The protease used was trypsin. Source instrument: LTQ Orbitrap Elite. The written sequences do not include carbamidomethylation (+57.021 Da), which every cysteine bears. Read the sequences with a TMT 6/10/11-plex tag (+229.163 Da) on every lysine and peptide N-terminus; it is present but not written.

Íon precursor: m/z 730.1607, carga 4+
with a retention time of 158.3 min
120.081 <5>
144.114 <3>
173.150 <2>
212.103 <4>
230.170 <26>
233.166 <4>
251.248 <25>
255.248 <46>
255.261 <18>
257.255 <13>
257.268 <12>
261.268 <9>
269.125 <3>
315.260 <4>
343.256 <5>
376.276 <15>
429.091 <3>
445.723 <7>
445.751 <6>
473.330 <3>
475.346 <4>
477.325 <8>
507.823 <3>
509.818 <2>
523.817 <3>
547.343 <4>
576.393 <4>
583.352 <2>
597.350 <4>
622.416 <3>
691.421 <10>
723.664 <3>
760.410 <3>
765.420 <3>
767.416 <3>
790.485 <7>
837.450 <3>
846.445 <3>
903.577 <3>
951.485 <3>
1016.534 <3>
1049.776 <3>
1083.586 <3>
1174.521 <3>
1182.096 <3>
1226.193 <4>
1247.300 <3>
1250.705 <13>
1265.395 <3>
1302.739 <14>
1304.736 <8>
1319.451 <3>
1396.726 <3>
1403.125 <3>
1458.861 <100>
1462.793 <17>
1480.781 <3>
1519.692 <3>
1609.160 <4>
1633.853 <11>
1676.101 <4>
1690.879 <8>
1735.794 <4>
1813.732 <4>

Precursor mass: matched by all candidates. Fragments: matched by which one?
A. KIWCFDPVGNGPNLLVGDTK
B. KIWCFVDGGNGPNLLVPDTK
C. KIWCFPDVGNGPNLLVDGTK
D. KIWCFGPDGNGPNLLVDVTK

D, sequence KIWCFGPDGNGPNLLVDVTK. Matched b and y ions per candidate: 5 for A, 6 for B, 5 for C and 15 for D.

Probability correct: 99%
Fragment assignments: 376.276 = y1, 477.325 = y2, 576.393 = y3, 691.421 = y4, 790.485 = y5, 903.577 = y6, 1016.534 = y17^2, 523.817 = b4^2, 597.350 = b5^2, 1250.705 = b6, 1462.793 = b8, 760.410 = b9^2, 1633.853 = b10, 1690.879 = b11, 951.485 = b13^2, 269.125 = internal NGP, 120.081 = imm(F), 230.170 = tag ion